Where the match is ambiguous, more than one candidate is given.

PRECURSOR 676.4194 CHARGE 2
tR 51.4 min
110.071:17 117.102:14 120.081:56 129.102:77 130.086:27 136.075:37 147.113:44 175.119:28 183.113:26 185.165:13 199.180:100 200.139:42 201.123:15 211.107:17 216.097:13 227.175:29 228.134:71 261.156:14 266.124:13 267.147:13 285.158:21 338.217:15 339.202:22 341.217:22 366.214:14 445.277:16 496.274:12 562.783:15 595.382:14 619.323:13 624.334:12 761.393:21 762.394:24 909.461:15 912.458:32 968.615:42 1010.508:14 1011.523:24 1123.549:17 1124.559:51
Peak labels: y1 +K at 147.113, y2 +N at 261.156, y4 +AL at 445.277, y9 at 968.615, b2 +QV at 228.134, b3 +G at 285.158, y1-H2O at 129.102, y1-NH3 at 130.086, b2-NH3 at 211.107, b3-H2O at 267.147, b4-H2O at 366.214, a2 at 200.139, internal-PTLLVA at 595.382
Best candidate: QVGVPTLLVALNK - almost certain
Molecular formula: C62H110N16O17; Mass error: +0.6 ppm; Intensity explained: 38%; Order not fixed by the main ion series: Q1-V2, P5-V9, A10-L11

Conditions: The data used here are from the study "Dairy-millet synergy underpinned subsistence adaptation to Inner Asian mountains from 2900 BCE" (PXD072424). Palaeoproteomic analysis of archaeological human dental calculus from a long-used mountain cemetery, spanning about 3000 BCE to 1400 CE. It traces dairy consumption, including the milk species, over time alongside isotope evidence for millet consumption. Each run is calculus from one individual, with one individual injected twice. Conditions of this sample: organism: Homo sapiens; material: dental calculus; extract: EDTA demineralization, FASP tryptic digest. Digestion was done with trypsin. Source instrument: Q Exactive HF.